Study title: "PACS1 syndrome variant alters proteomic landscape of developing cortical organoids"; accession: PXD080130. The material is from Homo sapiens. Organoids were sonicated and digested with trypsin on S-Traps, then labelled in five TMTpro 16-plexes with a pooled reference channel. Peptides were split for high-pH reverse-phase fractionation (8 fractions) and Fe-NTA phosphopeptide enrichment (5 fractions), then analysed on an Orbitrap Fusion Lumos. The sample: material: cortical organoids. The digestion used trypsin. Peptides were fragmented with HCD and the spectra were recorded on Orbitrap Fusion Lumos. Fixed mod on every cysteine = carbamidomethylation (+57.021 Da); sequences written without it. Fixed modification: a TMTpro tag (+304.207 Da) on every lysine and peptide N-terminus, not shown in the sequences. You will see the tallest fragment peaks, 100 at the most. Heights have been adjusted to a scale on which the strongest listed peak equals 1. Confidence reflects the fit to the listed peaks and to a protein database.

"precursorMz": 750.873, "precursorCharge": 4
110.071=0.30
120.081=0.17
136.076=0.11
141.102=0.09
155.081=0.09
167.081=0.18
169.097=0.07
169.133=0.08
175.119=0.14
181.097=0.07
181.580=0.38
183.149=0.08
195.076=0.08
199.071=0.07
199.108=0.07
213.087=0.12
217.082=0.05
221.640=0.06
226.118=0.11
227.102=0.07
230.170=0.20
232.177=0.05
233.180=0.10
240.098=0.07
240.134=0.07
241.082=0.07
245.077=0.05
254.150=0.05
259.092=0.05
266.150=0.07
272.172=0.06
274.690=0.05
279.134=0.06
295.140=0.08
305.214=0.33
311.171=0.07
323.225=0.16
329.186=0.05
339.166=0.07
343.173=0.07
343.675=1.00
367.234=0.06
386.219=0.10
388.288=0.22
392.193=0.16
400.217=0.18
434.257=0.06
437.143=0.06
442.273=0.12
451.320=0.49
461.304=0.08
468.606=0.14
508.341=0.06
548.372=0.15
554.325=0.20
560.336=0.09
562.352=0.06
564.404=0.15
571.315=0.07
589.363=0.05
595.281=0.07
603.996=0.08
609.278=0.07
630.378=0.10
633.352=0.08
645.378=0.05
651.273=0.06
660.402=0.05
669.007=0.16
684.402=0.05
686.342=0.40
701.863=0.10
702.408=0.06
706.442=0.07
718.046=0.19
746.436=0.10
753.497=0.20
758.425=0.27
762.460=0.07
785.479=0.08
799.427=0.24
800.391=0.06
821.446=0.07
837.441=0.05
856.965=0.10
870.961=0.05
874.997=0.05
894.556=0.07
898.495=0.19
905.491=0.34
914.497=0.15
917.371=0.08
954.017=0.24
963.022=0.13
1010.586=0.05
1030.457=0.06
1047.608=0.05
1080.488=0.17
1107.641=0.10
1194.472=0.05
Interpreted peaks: 175.119 y1 +R | 272.172 y2 +P | 785.479 y6 | 1010.586 y8 +PQ | 1107.641 y9 +P | 554.325 y9^2+ | 442.273 b1 +H | 221.640 b1^2+ | 571.315 b2 +E | 686.342 b3 +D | 343.675 b3^2+ | 799.427 b4 +L | 400.217 b4^2+ | 898.495 b5 +V | 645.378 y11-H3PO4^2+ | 758.425 y13-H3PO4^2+ | 226.118 PAG internal | 266.150 PPA internal | 110.071 Imm-H | 120.081 Imm-F | 305.214 cleaved tag
Proposed peptide: HEDLVPPAGS[+79.9663]PELS[+79.9663]PPQPLFRPR
Assignment confidence: 99%
Explained intensity: 34% | Source protein: Histone-lysine N-methyltransferase SETD1B (SETD1B, Q9UPS6) | Protein positions: 1650-1672 | Organism: Homo sapiens | Precursor neutral mass: 2999.463 Da | Order not fixed by the main ion series: P6-S14, P16-Q17, P18-R21